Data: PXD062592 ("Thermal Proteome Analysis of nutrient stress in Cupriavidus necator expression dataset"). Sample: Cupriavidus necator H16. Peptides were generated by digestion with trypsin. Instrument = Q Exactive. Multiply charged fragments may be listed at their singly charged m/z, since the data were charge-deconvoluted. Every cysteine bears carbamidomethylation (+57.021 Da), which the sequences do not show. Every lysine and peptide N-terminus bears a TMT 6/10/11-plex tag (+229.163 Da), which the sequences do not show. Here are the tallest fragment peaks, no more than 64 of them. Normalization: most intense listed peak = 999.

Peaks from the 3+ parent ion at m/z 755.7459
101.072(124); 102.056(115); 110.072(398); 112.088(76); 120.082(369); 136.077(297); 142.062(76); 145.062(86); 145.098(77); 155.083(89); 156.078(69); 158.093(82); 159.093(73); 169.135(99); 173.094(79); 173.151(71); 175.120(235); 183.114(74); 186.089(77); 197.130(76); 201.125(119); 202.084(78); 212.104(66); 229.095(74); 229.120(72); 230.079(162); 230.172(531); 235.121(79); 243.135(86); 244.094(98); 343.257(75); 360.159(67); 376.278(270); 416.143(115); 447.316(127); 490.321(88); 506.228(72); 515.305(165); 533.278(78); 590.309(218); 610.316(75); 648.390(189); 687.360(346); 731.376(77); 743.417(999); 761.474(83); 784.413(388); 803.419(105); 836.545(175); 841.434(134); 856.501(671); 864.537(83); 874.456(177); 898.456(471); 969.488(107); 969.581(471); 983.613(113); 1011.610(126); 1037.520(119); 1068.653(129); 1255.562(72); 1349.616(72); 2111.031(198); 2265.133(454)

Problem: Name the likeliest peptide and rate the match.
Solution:
1. LGDLDILVNNAGGPPPGNFR, probability 99%

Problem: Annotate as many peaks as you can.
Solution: 175.120 y(1)+, 590.309 y(5)+, 687.360 y(6)+, 784.413 y(7)+, 841.434 y(8)+, 898.456 y(9)+, 969.488 y(10)+, 343.257 b(1)+, 515.305 b(3)+, 743.417 b(5)+, 856.501 b(6)+, 969.581 b(7)+, 1068.653 b(8)+, 158.093 y(1)-NH3+, 155.083 int GP, 186.089 int NA, 201.125 int DL-CO, 212.104 int GGP, 229.095 int NN, 229.120 int DL, 112.088 R-NH3 immonium, 120.082 F immonium, 230.172 intact tag

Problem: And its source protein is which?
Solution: Dehydrogenase with different specificities (Related to short-chain alcohol dehydrogenases) (H16_A0931, Q0KD44), residues 82 to 101.

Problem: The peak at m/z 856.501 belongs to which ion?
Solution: The ion observed at m/z 856.501 is b(6)+. It represents the first 6 residues (LGDLDI), charge 1+.

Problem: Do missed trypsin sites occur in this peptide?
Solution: None.

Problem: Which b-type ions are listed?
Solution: b1, b3, b5, b6, b7 and b8.